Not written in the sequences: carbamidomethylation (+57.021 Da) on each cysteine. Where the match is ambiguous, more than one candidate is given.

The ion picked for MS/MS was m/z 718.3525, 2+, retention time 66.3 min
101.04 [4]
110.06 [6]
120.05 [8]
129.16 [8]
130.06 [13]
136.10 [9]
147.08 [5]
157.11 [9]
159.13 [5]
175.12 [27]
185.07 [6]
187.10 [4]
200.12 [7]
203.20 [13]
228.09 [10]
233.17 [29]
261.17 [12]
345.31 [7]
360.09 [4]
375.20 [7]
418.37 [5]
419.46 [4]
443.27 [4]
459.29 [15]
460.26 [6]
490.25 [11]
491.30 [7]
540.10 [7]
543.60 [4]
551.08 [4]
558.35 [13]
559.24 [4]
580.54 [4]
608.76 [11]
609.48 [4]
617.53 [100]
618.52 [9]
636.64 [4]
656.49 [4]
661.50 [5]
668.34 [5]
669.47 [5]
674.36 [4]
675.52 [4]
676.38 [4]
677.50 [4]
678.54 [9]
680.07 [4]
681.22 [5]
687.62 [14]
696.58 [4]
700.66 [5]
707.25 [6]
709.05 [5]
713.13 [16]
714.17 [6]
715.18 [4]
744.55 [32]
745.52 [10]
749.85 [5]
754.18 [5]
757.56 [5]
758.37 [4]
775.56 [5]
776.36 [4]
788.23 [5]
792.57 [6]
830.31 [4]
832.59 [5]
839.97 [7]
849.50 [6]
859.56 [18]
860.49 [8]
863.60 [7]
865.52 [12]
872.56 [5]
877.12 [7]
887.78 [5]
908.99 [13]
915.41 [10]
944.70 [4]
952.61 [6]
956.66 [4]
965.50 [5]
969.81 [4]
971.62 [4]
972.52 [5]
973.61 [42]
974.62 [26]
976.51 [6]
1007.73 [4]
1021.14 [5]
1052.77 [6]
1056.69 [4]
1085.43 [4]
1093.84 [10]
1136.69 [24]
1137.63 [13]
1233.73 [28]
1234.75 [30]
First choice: TTPYNDWVNGLR
Est. probability: 0.99
PTMs: none; Monoisotopic mass: 1434.6892 Da; Precursor mass error: +0.9 ppm; Intensity explained: 43%; Bond coverage: 8 of 11; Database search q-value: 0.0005; Protein match: Uncharacterized protein (TGME49_225020, S8G5Q1); Order not fixed by the main ion series: G10-R12
Marked peaks: 345.31 -> y3 | 459.29 -> y4 | 558.35 -> y5 | 744.55 -> y6 | 859.56 -> y7 | 973.61 -> y8 | 1136.69 -> y9 | 1233.73 -> y10 | 617.53 -> y10^2+ | 203.20 -> b2 | 157.11 -> y1-H2O | 674.36 -> b6-H2O | 175.12 -> a2 or y1 | 136.10 -> Imm-Y | 159.13 -> Imm-W | 460.26 -> y4 iso1 | 559.24 -> y5 iso1 | 745.52 -> y6 iso1 | 974.62 -> y8 iso1 | 1137.63 -> y9 iso1

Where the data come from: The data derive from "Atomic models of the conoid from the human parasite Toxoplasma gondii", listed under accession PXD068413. Sample: Toxoplasma gondii. Proteins were subjected to digestion with trypsin. Spectrometer: Orbitrap Eclipse. Fragments were measured at unit resolution, so match them within 0.5 m/z.